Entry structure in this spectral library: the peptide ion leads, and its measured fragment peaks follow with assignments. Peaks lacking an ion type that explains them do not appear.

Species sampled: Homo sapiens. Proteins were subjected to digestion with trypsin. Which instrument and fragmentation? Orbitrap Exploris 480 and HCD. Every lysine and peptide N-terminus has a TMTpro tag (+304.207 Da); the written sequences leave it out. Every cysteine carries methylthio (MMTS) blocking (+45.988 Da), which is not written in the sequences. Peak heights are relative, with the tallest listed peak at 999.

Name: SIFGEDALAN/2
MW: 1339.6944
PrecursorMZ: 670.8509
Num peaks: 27
120.081 722 Imm-F
157.134 87 int. AL-CO
177.103 42 int. FG-CO
185.129 105 int. AL
187.072 770 y2-NH3
204.098 268 y2
205.097 64 int. FG
227.067 88 int. ED-H2O
245.077 97 int. ED
284.088 78 int. GED-H2O
302.099 288 int. GED
305.215 169 intact tag
334.140 57 int. FGE
364.251 44 a1
392.247 367 b1
449.167 125 int. FGED
477.336 142 a2
487.320 83 b2-H2O
505.331 888 b2
624.405 90 a3
652.399 999 b3
709.421 443 b4
810.472 51 a5
838.463 164 b5
953.490 943 b6
996.528 63 a7
1024.530 307 b7
Posterior probability: 0.99

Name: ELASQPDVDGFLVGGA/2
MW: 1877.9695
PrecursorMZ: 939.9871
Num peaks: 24
120.081 487 Imm-F
147.076 48 y2
157.097 57 int. VG
185.092 60 int. PD-CO
185.165 72 int. LV-CO
213.087 486 int. PD
213.160 60 int. LV
216.098 68 int. SQ
312.156 162 int. PDV
320.125 159 int. DGF
427.183 312 int. PDVD
434.258 279 b1
484.205 184 int. PDVDG
547.342 273 b2
618.378 565 b3
677.417 68 a4
687.401 200 b4-H2O
705.410 326 b4
805.473 131 a5
815.459 380 b5-H2O
833.469 999 b5
1045.549 271 b7
1259.638 56 b9
1316.662 109 b10
Posterior probability: 0.99

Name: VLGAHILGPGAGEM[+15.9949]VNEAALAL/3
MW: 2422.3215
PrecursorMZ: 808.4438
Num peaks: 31
110.072 588 Imm-H
185.129 130 y2-H2O
187.072 183 int. GE
203.140 148 y2
216.098 146 int. NE-CO
226.083 176 int. NE-H2O
244.093 256 int. NE
247.111 76 int. M[+15.9949]V
305.215 171 intact tag
315.131 98 int. NEA
334.108 180 int. GEM[+15.9949]
391.746 999 b5 2+
404.284 131 b1
412.184 85 int. PGAGE
448.289 303 b6 2+
504.829 95 b7 2+
505.333 117 b7 2+ 13C
517.368 85 b2
533.341 428 b8 2+
574.387 119 b3
610.378 359 b10 2+
645.427 694 b4
645.896 363 b11 2+
674.408 471 b12 2+
738.930 600 b13 2+
782.484 416 b5
812.449 454 b14 2+
895.570 225 b6
1008.655 326 b7
1065.676 180 b8
1464.762 85 y16-CH4SO
Posterior probability: 0.99